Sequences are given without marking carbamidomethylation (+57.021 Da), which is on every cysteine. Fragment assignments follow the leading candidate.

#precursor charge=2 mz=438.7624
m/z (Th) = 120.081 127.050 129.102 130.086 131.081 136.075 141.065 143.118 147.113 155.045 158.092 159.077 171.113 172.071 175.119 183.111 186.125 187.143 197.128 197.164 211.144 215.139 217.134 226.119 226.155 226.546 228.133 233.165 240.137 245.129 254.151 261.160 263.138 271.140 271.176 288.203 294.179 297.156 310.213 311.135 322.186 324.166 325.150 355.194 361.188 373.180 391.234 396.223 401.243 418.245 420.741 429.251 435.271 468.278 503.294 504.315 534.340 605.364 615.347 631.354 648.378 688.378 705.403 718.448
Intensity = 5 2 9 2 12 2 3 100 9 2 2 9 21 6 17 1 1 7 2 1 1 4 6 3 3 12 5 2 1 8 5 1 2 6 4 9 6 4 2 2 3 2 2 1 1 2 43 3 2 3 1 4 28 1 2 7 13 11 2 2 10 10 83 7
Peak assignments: 120.081 = imm. F, 129.102 = y1-H2O, 130.086 = y1-NH3, 131.081 = a2, 141.065 = b2-H2O, 147.113 = y1, 159.077 = b2, 254.151 = b3-H2O, 294.179 = y2, 355.194 = b4-H2O, 391.234 = y3, 401.243 = y7-H2O++, 468.278 = b5-H2O, 504.315 = y4, 605.364 = y5, 718.448 = y6
Candidate: GTLTIPFK (0.98)
Mods: none; Chemical formula: C42H69N9O11; Calculated monoisotopic mass: 875.5117 Da; Protein: Carbohydrate ABC transporter membrane protein 2, CUT1 family (Ferpe_0195, H9UA03); Location: 99-106; Organism: Fervidobacterium pennivorans; Measured neutral mass: 875.510 Da; Stretches of unproven order: G1-T2
Probably co-isolated: GLGNVFLR [z=2] - 171.113 = b2, 175.119 = y1, 228.133 = b3, 288.203 = y2, 435.271 = y3, 534.340 = y4, 648.378 = y5, 705.403 = y6

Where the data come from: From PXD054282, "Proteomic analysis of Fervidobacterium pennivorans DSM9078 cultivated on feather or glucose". Material from Fervidobacterium pennivorans DSM 9078 was analysed. Conditions of this sample: strain: DSM 9078; genome: CP003260. The proteins were cleaved with trypsin. Acquisition instrument: Orbitrap Exploris 480.